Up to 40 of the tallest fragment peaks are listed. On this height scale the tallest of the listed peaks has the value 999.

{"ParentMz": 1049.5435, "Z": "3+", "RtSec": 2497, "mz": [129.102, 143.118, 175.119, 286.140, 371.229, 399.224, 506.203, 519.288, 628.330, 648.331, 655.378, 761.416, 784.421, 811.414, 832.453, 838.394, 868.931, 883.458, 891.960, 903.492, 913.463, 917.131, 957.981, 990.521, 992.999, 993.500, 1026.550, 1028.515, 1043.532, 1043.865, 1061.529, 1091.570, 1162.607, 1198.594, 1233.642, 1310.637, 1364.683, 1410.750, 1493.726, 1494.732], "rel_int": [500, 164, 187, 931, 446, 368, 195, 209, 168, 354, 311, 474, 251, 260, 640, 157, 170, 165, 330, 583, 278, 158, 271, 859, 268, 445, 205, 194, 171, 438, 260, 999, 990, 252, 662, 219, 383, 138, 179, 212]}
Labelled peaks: 175.12 is y1+ +R | 519.29 is y5+ | 648.33 is y6+ +E | 761.42 is y7+ +I | 832.45 is y8+ +A | 903.49 is y9+ +A | 990.52 is y10+ +S | 1091.57 is y11+ +T | 1162.61 is y12+ +A | 1233.64 is y13+ +A | 1364.68 is y14+ +M | 1493.73 is y15+ +E | 811.41 is y16++ +K | 868.93 is y17++ +D | 1310.64 is y25++ | 286.14 is b3+ +GLD | 399.22 is b4+ +I | 655.38 is b6+ +KQ | 784.42 is b7+ +E | 913.46 is b8+ +E | 1026.55 is b9+ +L | 1198.59 is b11+ +GD | 1410.75 is b13+ +LV | 891.96 is b16++ +DKE | 993.00 is b18++ +MA | 1028.52 is b19++ +A | 143.12 is a2+ | 371.23 is a4+ | 1043.53 is p-H2O+++ | 1043.87 is p-NH3+++ | 993.50 is b18++ isotope | 1494.73 is y15+ isotope
What it could be:
1. GLDIKQEELGDLVDKEMAATSAAIETATAR - secure
Error: +8.7 ppm; Cleavages seen: 22 of 29; Protein match: Huntingtin-interacting protein 1 (HIP1, O00291); Protein positions: 771-800; Measured neutral mass: 3145.609 Da

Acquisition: Sample organism: Homo sapiens. Sample details: clinical group: histologically normal; time: fetal; material: ovary; extract: basic reversed-phase peptide fractionation; method: basic reversed-phase fractionation, LTQ Orbitrap Velos; fraction: 24. Digested with trypsin. How were the ions fragmented? By HCD.